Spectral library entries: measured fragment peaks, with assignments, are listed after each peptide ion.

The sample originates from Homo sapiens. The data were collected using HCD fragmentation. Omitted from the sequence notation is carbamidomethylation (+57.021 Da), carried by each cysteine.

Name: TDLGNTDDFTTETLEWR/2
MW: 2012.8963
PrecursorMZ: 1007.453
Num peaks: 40
147.112 52
159.091 16 immonium W
173.128 21
175.118 95 y(1)
185.164 21
197.128 21
201.123 72 int. DL-CO
213.160 17
217.082 56 b(2)
227.102 28
229.116 18 int. DL
232.075 16
242.150 16
244.165 44
285.155 17 int. LGN
341.146 16
341.216 49
361.198 73 y(2)
390.212 17
484.321 83
514.221 24
589.281 19
616.292 83
650.277 18
660.318 100
704.367 46 y(5)
917.425 50 y(7)-NH3
934.461 53 y(7)
1013.522 17
1035.505 87 y(8)
1065.439 18
1129.513 67
1182.570 73 y(9)
1242.612 17
1297.609 57 y(10)
1412.630 71 y(11)
1513.687 64 y(12)
1514.671 19
1610.695 19 y(13)-NH3
1627.719 16 y(13)
Certainty: very high

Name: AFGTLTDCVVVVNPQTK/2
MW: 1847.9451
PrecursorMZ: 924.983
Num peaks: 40
101.071 5 immonium Q
115.086 10
120.080 54 immonium F
129.102 19 y(1)-H2O
130.086 5 y(1)-NH3
136.075 21
147.112 9 y(1)
159.076 12 int. GT
175.118 10
187.143 5 int. TL-CO
191.117 38 a(2)
199.143 5 int. VV
215.139 11 int. TL
219.112 28 b(2)
223.107 9
226.117 29 int. PQ
248.160 17 y(2)
251.101 5
254.149 10
276.133 14 b(3)
288.133 14
327.164 16 int. PQT
332.160 10
359.166 25 b(4)-H2O
375.130 10 int. DCV
377.180 15 b(4)
385.156 5
438.233 5
455.260 9 y(4)-H2O
472.254 5 b(5)-H2O
473.269 100 y(4)
474.205 6
569.300 9 y(5)-H2O
570.289 12 y(5)-NH3
587.312 46 y(5)
686.382 24 y(6)
785.449 28 y(7)
884.516 20 y(8)
1259.642 9
1359.661 5 b(13)-NH3
Certainty: very high